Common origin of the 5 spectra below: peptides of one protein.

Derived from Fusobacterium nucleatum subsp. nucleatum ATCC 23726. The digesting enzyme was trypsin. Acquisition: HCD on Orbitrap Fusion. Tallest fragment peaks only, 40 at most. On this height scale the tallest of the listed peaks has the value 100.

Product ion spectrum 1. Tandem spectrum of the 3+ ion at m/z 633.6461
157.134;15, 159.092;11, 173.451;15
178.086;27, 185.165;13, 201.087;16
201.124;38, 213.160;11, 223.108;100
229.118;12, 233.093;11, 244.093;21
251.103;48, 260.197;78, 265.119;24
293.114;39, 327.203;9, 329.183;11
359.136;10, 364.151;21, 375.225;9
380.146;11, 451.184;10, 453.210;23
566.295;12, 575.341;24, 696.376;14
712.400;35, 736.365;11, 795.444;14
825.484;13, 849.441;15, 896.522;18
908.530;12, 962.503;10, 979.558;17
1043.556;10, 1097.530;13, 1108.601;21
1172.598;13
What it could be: {"YSYEALEM[Oxidation]ALHSLDIK": "99%"}
Annotation:
157.134;15 "none", 159.092;11 "none", 173.451;15 "none"
178.086;27 "none", 185.165;13 "none", 201.087;16 "internal-EA"
201.124;38 "internal-SL", 213.160;11 "none", 223.108;100 "a2"
229.118;12 "internal-LD", 233.093;11 "b2-H2O", 244.093;21 "none"
251.103;48 "b2", 260.197;78 "y2", 265.119;24 "internal-YE-CO"
293.114;39 "internal-YE", 327.203;9 "none", 329.183;11 "none"
359.136;10 "none", 364.151;21 "internal-YEA", 375.225;9 "y3"
380.146;11 "internal-SYE", 451.184;10 "internal-SYEA", 453.210;23 "internal-HSLD"
566.295;12 "none", 575.341;24 "y5", 696.376;14 "none"
712.400;35 "y6", 736.365;11 "none", 795.444;14 "none"
825.484;13 "y7", 849.441;15 "none", 896.522;18 "y8"
908.530;12 "none", 962.503;10 "none", 979.558;17 "y9-CH4SO"
1043.556;10 "y9", 1097.530;13 "none", 1108.601;21 "y10-CH4SO"
1172.598;13 "y10"

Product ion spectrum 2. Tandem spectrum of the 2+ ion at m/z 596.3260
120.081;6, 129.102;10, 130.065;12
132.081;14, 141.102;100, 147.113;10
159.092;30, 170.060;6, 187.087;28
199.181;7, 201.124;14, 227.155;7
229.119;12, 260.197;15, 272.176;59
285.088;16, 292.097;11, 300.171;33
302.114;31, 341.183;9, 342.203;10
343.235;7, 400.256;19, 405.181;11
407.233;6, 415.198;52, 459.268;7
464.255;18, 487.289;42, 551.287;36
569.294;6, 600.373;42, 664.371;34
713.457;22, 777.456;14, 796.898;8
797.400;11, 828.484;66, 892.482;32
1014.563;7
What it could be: {"LWDILSGM[Oxidation]LK": "99%"}
Annotation:
120.081;6 "none", 129.102;10 "y1-H2O", 130.065;12 "none"
132.081;14 "none", 141.102;100 "none", 147.113;10 "y1"
159.092;30 "imm W", 170.060;6 "none", 187.087;28 "none"
199.181;7 "none", 201.124;14 "none", 227.155;7 "none"
229.119;12 "none", 260.197;15 "y2", 272.176;59 "a2"
285.088;16 "none", 292.097;11 "internal-SGM[Oxidation]", 300.171;33 "b2"
302.114;31 "none", 341.183;9 "none", 342.203;10 "internal-DIL"
343.235;7 "y3-CH4SO", 400.256;19 "y4-CH4SO", 405.181;11 "internal-LSGM[Oxidation]"
407.233;6 "y3", 415.198;52 "b3", 459.268;7 "none"
464.255;18 "y4", 487.289;42 "y5-CH4SO", 551.287;36 "y5"
569.294;6 "none", 600.373;42 "y6-CH4SO", 664.371;34 "y6"
713.457;22 "y7-CH4SO", 777.456;14 "y7", 796.898;8 "none"
797.400;11 "none", 828.484;66 "y8-CH4SO", 892.482;32 "y8"
1014.563;7 "y9-CH4SO"

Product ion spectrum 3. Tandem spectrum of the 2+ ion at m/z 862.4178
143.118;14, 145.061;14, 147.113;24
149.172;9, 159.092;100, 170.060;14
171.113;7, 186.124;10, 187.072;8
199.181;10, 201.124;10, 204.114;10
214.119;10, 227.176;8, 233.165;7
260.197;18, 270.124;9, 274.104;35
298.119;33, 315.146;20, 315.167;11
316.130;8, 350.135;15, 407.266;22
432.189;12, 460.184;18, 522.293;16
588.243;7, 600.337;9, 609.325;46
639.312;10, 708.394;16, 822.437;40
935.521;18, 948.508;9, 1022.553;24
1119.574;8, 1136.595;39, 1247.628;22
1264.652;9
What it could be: {"SGEWQNSINVSDFIK": "99%"}
Annotation:
143.118;14 "none", 145.061;14 "b2", 147.113;24 "y1"
149.172;9 "none", 159.092;100 "imm W", 170.060;14 "none"
171.113;7 "none", 186.124;10 "internal-NV-CO", 187.072;8 "internal-GE"
199.181;10 "none", 201.124;10 "internal-SI", 204.114;10 "none"
214.119;10 "internal-NV", 227.176;8 "none", 233.165;7 "none"
260.197;18 "y2", 270.124;9 "none", 274.104;35 "b3"
298.119;33 "internal-EW-H2O", 315.146;20 "internal-WQ", 315.167;11 "internal-NSI"
316.130;8 "internal-EW", 350.135;15 "internal-SDF", 407.266;22 "y3"
432.189;12 "a4", 460.184;18 "b4", 522.293;16 "y4"
588.243;7 "b5", 600.337;9 "none", 609.325;46 "y5"
639.312;10 "none", 708.394;16 "y6", 822.437;40 "y7"
935.521;18 "y8", 948.508;9 "none", 1022.553;24 "y9"
1119.574;8 "y10-NH3", 1136.595;39 "y10", 1247.628;22 "y11-NH3"
1264.652;9 "y11"

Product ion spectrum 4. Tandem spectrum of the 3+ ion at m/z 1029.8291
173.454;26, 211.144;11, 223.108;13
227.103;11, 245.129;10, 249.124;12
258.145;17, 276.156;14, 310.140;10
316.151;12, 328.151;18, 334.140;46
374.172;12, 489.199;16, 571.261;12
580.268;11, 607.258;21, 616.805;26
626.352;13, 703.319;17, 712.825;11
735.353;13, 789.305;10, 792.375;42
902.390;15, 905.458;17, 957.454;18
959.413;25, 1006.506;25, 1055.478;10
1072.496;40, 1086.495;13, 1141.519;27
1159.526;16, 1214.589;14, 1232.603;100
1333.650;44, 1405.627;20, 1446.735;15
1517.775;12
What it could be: {"LPFEDANDGISYTFAITPETLGKTDDEK": "98%"}
Annotation:
173.454;26 "none", 211.144;11 "b2", 223.108;13 "none"
227.103;11 "internal-PE", 245.129;10 "internal-PF", 249.124;12 "internal-TF"
258.145;17 "y2-H2O", 276.156;14 "y2", 310.140;10 "internal-TPE-H2O"
316.151;12 "none", 328.151;18 "internal-TPE", 334.140;46 "none"
374.172;12 "internal-PFE", 489.199;16 "internal-PFED", 571.261;12 "none"
580.268;11 "none", 607.258;21 "y5", 616.805;26 "y11++"
626.352;13 "internal-PETLGK", 703.319;17 "none", 712.825;11 "none"
735.353;13 "y6", 789.305;10 "none", 792.375;42 "y7"
902.390;15 "b8", 905.458;17 "y8", 957.454;18 "none"
959.413;25 "b9", 1006.506;25 "y9", 1055.478;10 "b10-NH3"
1072.496;40 "b10", 1086.495;13 "none", 1141.519;27 "b11-H2O"
1159.526;16 "b11", 1214.589;14 "y11-H2O", 1232.603;100 "y11"
1333.650;44 "y12", 1405.627;20 "b13-H2O", 1446.735;15 "y13"
1517.775;12 "y14"

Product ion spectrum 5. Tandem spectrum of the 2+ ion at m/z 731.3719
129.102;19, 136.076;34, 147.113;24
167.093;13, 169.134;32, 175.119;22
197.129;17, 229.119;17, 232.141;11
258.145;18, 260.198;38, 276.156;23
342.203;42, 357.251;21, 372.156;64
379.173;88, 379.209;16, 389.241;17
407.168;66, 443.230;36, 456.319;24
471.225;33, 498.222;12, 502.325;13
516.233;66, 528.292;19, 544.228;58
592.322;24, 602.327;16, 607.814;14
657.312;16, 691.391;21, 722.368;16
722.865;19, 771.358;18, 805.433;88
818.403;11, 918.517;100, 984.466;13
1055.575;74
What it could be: {"[Gln->pyro-Glu]-QTGHHLNVNVFGR": "99%"}
Annotation:
129.102;19 "none", 136.076;34 "none", 147.113;24 "none"
167.093;13 "none", 169.134;32 "none", 175.119;22 "y1"
197.129;17 "none", 229.119;17 "none", 232.141;11 "y2"
258.145;18 "none", 260.198;38 "none", 276.156;23 "none"
342.203;42 "none", 357.251;21 "none", 372.156;64 "none"
379.173;88 "a4", 379.209;16 "y3", 389.241;17 "none"
407.168;66 "b4", 443.230;36 "none", 456.319;24 "none"
471.225;33 "none", 498.222;12 "none", 502.325;13 "none"
516.233;66 "a5", 528.292;19 "y9++", 544.228;58 "b5"
592.322;24 "y5", 602.327;16 "none", 607.814;14 "none"
657.312;16 "b6", 691.391;21 "y6", 722.368;16 "parent-H2O++"
722.865;19 "parent-NH3++", 771.358;18 "b7", 805.433;88 "y7"
818.403;11 "none", 918.517;100 "y8", 984.466;13 "b9"
1055.575;74 "y9"

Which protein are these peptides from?
Formate acetyltransferase (pflB, D5RDZ7).

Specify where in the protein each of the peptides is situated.
SGEWQNSINVSDFIK (9-23), LWDILSGMLK (46-55), YSYEALEMALHSLDIK (493-508), LPFEDANDGISYTFAITPETLGKTDDEK (643-670), QTGHHLNVNVFGR (684-696).

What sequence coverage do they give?
They cover 11% of the protein, 82 of its 743 residues.